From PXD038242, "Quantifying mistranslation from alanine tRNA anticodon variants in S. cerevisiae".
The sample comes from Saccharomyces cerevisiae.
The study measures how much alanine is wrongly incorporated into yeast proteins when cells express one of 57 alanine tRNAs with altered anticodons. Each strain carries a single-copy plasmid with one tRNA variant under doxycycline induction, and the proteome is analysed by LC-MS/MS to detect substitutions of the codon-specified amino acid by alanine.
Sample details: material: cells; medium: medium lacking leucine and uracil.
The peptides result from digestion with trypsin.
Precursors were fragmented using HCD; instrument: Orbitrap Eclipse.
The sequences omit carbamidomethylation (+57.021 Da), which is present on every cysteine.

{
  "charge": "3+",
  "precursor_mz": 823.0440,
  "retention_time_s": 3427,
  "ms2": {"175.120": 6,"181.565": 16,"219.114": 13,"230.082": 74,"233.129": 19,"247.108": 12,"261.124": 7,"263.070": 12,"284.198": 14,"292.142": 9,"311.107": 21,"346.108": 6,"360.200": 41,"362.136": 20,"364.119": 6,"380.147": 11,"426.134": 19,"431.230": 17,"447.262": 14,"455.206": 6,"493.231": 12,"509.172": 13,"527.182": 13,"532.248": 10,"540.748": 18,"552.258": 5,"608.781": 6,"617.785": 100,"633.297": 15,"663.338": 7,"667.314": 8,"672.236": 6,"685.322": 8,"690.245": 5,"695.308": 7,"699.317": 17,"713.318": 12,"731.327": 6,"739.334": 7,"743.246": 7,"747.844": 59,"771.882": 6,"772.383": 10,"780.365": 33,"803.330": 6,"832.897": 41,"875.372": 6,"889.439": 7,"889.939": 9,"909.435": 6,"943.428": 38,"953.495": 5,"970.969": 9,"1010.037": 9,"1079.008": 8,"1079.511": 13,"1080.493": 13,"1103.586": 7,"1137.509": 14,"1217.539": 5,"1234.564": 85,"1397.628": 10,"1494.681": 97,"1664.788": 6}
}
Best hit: YM(+15.99)DTYLK(+42.01)PYPGHYFTGDGAGR 99%
Chemical formula: C113H155N27O34S
Calculated mass: 2466.0950 Da
Cleavages seen: 16 of 20
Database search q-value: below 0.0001
Protein: Acetyl-coenzyme A synthetase 2 (ACS2, P52910)
Residues: 500-520
Species: Saccharomyces cerevisiae
Measured neutral mass: 2466.110 Da
Marked peaks: {"y12++": 617.79, "y14": 1494.68, "y12": 1234.56, "y14++": 747.84, "y15++": 832.90, "y4": 360.20, "y9": 943.43, "y8": 780.37, "b2": 311.11, "b3-CH4SO": 362.14, "b3": 426.13, "internal-PY-CO": 233.13, "y10++": 540.75, "y13++": 699.32, "internal-K(+42.01)PY": 431.23, "y7": 633.30, "y11": 1137.51, "internal-YLK(+42.01)": 447.26, "internal-LK(+42.01)": 284.20, "b4-H2O": 509.17, "y19++ M+1": 1079.51, "b4": 527.18, "y10": 1080.49, "b2-CH4SO": 247.11, "internal-M(+15.99)D": 263.07, "internal-DTYL": 493.23, "internal-DTY": 380.15, "y6": 532.25, "y13": 1397.63, "y17++": 970.97, "internal-PGH": 292.14, "y16++ M+1": 889.94, "y19++": 1079.01, "internal-PY": 261.12, "y14-NH3++": 739.33, "y16++": 889.44, "y12-H2O++": 608.78, "internal-M(+15.99)DT-H2O": 346.11, "b7-CH4SO": 909.44, "y15": 1664.79, "b5-H2O": 672.24, "internal-YPGH": 455.21, "y1": 175.12, "internal-M(+15.99)DT": 364.12, "b6": 803.33, "b5": 690.25, "y12-NH3": 1217.54, "internal-PYPGH": 552.26}